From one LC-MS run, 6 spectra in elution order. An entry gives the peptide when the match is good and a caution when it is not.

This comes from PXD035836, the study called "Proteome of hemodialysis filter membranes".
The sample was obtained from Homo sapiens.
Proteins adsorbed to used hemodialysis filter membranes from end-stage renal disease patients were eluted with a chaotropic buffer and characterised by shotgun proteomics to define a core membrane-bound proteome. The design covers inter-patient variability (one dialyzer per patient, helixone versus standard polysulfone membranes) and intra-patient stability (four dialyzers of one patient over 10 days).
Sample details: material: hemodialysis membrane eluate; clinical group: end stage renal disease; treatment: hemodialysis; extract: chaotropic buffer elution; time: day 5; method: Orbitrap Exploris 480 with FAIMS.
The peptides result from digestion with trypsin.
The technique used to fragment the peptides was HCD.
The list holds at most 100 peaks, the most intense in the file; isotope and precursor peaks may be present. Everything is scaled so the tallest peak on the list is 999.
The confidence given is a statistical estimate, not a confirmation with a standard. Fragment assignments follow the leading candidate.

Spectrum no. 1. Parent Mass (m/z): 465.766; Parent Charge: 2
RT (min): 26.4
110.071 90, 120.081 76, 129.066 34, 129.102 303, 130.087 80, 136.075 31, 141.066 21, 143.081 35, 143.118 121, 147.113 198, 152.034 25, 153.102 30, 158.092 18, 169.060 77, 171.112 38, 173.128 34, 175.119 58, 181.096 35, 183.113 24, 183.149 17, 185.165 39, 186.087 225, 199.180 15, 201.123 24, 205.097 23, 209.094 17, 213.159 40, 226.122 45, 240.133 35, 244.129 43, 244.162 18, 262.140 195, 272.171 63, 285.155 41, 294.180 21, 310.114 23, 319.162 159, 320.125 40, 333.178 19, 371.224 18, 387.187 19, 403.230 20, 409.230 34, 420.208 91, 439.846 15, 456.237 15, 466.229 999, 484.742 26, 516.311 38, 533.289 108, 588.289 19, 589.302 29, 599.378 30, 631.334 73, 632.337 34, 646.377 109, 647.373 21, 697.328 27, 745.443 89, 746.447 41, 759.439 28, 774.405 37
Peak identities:
y1 +K: 147.113
y2 +D: 262.140
y3 +G: 319.162
y4 +T: 420.208
y5 +L: 533.289
y6 +L: 646.377
b3 +GNL: 285.155
y1-H2O: 129.102
y1-NH3: 130.087
y2-H2O: 244.129
int LTGD: 387.187
Best candidate: GNLLLTGDK (95%)
Molecular formula: C40H71N11O14; Bond coverage: 6 of 8; Organism: Homo sapiens; Stretches of unproven order: G1-L3

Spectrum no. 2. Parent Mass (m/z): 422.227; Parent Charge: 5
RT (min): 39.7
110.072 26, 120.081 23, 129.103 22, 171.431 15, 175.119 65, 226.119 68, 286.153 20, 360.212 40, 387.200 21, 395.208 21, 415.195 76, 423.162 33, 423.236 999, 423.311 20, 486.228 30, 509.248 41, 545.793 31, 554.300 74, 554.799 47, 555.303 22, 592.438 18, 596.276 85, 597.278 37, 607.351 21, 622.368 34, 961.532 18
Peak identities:
y1 +R: 175.119
y3 +GY: 395.208
y5 +GG: 509.248
y6 +S: 596.276
b2 +RE: 286.153
b3 +E: 415.195
b4 +A: 486.228
b10++: 554.300
b10-NH3++: 545.793
a3: 387.200
int PSLRPA: 622.368
b10++ iso1: 554.799
b10++ iso2: 555.303
y6 iso1: 597.278
Best candidate: REEAPSLRPAPPPISGGGYR (90%)
Molecular formula: C92H147N29O28; Bond coverage: 8 of 19; Organism: Homo sapiens; Stretches of unproven order: R1-E2, P5-A10, P11-I14, G18-Y19

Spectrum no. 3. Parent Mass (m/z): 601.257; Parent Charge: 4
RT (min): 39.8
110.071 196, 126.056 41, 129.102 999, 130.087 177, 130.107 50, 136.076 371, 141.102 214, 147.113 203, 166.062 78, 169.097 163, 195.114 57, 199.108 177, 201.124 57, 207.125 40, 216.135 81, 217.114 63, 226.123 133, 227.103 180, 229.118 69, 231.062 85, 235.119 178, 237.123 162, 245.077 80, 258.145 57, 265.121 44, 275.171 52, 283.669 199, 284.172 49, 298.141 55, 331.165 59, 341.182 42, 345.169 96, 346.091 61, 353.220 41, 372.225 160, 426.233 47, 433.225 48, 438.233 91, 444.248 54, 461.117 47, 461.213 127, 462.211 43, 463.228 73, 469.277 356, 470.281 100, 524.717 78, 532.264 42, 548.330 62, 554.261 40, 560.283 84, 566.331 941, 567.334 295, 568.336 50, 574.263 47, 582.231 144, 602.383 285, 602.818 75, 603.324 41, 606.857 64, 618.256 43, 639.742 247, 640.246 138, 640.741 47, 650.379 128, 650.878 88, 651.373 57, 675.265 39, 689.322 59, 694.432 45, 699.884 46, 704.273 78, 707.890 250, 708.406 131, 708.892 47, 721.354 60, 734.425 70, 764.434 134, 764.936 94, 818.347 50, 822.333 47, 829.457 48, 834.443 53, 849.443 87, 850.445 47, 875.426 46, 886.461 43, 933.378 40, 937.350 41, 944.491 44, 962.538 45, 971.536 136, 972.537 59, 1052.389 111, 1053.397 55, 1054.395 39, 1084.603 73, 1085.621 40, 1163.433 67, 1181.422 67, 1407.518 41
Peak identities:
y1 +K: 147.113
b2 +DL: 229.118
b12: 1163.433
y1-H2O: 129.102
y1-NH3: 130.087
y9-NH3++: 554.261
b14-H2O: 1407.518
b18-NH3++: 933.378
a2: 201.124
a3: 258.145
y1-H2O iso1: 130.107
Best candidate: DLGSTEDGDGTDDFLTDKEDEK (60%)
Another precursor seems to contribute: APEPHVEEDDDDELDSKLNYKPPPQK/5 at m/z 601.89, with b2 169.097, y2 275.171, b3 298.141, y3 372.225, y4 469.277, y5 566.331, y8 971.536

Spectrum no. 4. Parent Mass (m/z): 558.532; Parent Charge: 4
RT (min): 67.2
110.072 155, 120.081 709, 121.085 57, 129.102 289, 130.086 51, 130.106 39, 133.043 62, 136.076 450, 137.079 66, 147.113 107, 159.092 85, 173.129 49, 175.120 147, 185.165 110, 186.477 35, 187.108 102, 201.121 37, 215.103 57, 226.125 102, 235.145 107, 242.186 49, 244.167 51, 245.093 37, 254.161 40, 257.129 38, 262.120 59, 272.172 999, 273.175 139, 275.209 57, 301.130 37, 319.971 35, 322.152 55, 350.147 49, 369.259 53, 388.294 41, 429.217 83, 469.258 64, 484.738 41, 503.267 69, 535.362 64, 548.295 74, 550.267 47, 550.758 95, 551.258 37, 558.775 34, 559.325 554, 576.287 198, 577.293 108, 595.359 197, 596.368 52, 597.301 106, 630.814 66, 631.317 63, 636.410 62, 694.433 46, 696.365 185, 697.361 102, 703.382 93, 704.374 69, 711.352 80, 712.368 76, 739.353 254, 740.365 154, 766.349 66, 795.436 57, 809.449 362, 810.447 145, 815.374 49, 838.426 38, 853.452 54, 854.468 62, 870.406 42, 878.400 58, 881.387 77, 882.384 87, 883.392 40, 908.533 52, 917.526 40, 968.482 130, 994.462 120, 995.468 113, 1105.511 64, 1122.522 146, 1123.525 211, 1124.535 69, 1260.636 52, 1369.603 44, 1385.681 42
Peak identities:
y1 +R: 175.120
y2 +P: 272.172
y4 +YD: 550.267
b4: 429.217
b5 +F: 576.287
b6 +Y: 739.353
b7 +V: 838.426
y2-H2O: 254.161
a5: 548.295
F immonium: 120.081
Y immonium: 136.076
F immonium iso1: 121.085
Y immonium iso1: 137.079
y2 iso1: 273.175
b5 iso1: 577.293
Best candidate: RGQSFYVQIDFSRPYDPR (85%)
Molecular formula: C101H147N29O29; Bond coverage: 7 of 17; Organism: Homo sapiens; Stretches of unproven order: R1-S4, Q8-P14, Y15-D16

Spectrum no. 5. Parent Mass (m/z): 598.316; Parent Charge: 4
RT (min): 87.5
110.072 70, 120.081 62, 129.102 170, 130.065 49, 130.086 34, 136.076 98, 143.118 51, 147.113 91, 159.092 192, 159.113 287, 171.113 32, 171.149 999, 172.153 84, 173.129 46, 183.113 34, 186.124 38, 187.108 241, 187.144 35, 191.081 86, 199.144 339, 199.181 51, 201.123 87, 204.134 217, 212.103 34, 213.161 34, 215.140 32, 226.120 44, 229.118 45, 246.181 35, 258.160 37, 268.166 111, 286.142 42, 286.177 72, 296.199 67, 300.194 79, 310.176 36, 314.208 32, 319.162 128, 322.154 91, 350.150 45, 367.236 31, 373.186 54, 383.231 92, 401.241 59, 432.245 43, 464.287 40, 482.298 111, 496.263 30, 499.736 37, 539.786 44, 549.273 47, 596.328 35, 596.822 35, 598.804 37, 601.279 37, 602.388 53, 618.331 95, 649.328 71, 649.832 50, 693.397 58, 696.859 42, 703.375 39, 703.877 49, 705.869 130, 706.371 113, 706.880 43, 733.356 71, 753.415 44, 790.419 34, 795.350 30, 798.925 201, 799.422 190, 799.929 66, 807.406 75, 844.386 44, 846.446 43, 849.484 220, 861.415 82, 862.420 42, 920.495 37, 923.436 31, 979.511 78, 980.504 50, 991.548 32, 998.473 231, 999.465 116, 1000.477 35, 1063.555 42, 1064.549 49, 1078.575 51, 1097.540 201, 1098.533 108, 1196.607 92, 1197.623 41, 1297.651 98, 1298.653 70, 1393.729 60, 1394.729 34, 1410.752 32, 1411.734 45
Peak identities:
y1 +K: 147.113
y2 +V: 246.181
y3++ +V: 173.129
y6 +GSL: 602.388
y10: 1063.555
y11++ +K: 596.328
y13++ +DV: 703.375
b2 +EV: 229.118
b6: 601.279
b17++: 923.436
y1-H2O: 129.102
y1-NH3: 130.086
b3-H2O: 310.176
a2: 201.123
a3: 300.194
W immonium: 159.092
y13++ iso1: 703.877
Best candidate: EVVADSVWVDVKDSC[Carbamidomethyl]VGSLVVK (90%)
Molecular formula: C105H172N26O35S; Bond coverage: 10 of 21; Organism: Homo sapiens; Stretches of unproven order: E1-V2, V3-S6, V7-V9, D10-V11, D13-V16, S18-L19

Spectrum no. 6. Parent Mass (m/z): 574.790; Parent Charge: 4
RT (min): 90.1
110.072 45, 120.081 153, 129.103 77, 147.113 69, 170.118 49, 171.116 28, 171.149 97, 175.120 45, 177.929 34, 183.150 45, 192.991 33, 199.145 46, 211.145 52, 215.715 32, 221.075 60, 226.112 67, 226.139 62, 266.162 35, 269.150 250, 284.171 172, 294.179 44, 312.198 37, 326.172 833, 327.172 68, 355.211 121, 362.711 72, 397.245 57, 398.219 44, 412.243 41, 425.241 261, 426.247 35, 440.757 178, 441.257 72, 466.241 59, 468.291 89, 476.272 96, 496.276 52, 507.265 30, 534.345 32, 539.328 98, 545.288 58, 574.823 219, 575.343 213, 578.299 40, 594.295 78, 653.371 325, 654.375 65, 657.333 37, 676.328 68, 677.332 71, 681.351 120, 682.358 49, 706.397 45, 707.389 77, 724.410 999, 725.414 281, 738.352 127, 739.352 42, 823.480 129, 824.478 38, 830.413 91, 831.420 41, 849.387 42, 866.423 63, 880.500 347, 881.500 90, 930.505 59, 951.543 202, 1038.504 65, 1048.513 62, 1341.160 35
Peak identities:
y1 +R: 175.120
y3 +QY: 466.241
y4 +Q: 594.295
y6 +GS: 738.352
y7 +Q: 866.423
y9 +TA: 1038.504
b3 +LHF: 398.219
b4 +F: 545.288
b5 +M: 676.328
b7 +PG: 830.413
b9 +FA: 1048.513
y7-NH3: 849.387
H immonium: 110.072
F immonium: 120.081
y6 iso1: 739.352
b7 iso1: 831.420
Best candidate: LHFFMPGFAPLTAQGSQQYR (90%)
Molecular formula: C107H154N28O27S; Bond coverage: 11 of 19; Organism: Homo sapiens; Stretches of unproven order: L1-F3, P6-G7, F8-A9, P10-L11, T12-A13, G15-S16, Q18-Y19